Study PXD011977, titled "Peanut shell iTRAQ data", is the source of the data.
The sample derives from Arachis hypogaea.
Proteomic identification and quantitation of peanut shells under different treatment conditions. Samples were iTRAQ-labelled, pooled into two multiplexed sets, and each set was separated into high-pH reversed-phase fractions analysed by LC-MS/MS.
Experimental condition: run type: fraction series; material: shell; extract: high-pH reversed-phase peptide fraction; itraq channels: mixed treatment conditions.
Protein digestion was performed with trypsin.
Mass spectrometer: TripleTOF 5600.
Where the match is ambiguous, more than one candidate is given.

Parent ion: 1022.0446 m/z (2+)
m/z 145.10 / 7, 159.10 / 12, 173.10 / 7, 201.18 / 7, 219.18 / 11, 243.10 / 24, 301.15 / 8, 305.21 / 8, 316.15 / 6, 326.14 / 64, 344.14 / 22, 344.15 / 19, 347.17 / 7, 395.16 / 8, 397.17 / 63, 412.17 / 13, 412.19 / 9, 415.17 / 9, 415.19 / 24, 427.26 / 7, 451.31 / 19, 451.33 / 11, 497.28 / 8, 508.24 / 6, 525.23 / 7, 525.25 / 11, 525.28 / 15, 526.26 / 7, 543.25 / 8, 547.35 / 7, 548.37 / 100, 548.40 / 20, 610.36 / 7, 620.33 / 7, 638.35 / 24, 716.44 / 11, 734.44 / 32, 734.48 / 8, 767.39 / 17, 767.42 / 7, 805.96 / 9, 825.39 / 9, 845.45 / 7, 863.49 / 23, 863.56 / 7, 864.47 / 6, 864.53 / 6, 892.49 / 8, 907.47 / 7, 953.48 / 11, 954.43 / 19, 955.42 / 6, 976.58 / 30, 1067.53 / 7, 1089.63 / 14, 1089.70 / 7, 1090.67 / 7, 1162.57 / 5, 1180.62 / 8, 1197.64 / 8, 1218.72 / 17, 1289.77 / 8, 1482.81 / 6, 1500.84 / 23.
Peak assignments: 243.10 [b(2)]; 316.15 [a(3)]; 326.14 [b(3)-H2O]; 397.17 [b(4)-H2O]; 415.19 [b(4)]; 525.23 [b(5)-H2O]; 543.25 [b(5)]; 548.37 [y(2)]; 638.35 [PNAELL internal]; 716.44 [y(3)-H2O]; 734.44 [y(3)]; 805.96 [y(11)-H2O²⁺]; 825.39 [b(8)]; 863.49 [y(4)]; 892.49 [y(13)-NH3²⁺]; 954.43 [b(9)]; 976.58 [y(5)]; 1162.57 [b(11)-H2O]; 1218.72 [y(7)]; 1482.81 [y(10)-H2O]; 1500.84 [y(10)]
Rank 1: [+42.0106]-AETAQPNAELLEWPK[+304.2054]
Confidence in the match: very high
Also possible: none close
PTMs: acetylation on the N-terminus and an iTRAQ 8-plex tag on K15; Precursor mass error: +5.8 ppm; Intensity explained: 56%